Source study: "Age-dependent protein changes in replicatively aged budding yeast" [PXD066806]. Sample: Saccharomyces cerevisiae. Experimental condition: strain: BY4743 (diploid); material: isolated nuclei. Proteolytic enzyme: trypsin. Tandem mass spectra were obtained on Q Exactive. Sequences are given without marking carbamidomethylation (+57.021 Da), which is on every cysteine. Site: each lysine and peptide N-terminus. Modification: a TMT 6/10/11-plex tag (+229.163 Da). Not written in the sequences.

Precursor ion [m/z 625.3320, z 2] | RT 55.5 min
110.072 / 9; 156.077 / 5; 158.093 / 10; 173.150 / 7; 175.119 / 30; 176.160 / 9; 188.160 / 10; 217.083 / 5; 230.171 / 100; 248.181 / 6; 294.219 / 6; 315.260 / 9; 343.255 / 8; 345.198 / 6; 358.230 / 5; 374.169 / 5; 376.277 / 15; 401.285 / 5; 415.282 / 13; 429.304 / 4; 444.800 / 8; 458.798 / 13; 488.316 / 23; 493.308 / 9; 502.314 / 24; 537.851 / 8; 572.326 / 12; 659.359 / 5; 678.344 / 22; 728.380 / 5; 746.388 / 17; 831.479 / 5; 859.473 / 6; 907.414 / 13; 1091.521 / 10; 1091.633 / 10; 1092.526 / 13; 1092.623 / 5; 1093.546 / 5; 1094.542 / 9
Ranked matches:
#1 IGGDSSLSER, 99%
Mods: only the fixed ones
Chemical formula: C48[13C]4H89N14[15N]O20
Calculated monoisotopic mass: 1248.6513 Da
Backbone bonds with an ion: 6 of 9
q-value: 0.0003
Observed mass: 1248.649 Da
Annotated peaks:
110.072 / 9 none; 156.077 / 5 none; 158.093 / 10 y1-NH3; 173.150 / 7 none; 175.119 / 30 y1; 176.160 / 9 none; 188.160 / 10 none; 217.083 / 5 none; 230.171 / 100 intact tag; 248.181 / 6 none; 294.219 / 6 none; 315.260 / 9 a1; 343.255 / 8 b1; 345.198 / 6 none; 358.230 / 5 none; 374.169 / 5 y3-NH3; 376.277 / 15 none; 401.285 / 5 none; 415.282 / 13 none; 429.304 / 4 a3; 444.800 / 8 none; 458.798 / 13 none; 488.316 / 23 none; 493.308 / 9 none; 502.314 / 24 none; 537.851 / 8 none; 572.326 / 12 b4; 659.359 / 5 b5; 678.344 / 22 y6; 728.380 / 5 b6-H2O; 746.388 / 17 b6; 831.479 / 5 a7; 859.473 / 6 b7; 907.414 / 13 y9; 1091.521 / 10 none; 1091.633 / 10 none; 1092.526 / 13 none; 1092.623 / 5 none; 1093.546 / 5 none; 1094.542 / 9 none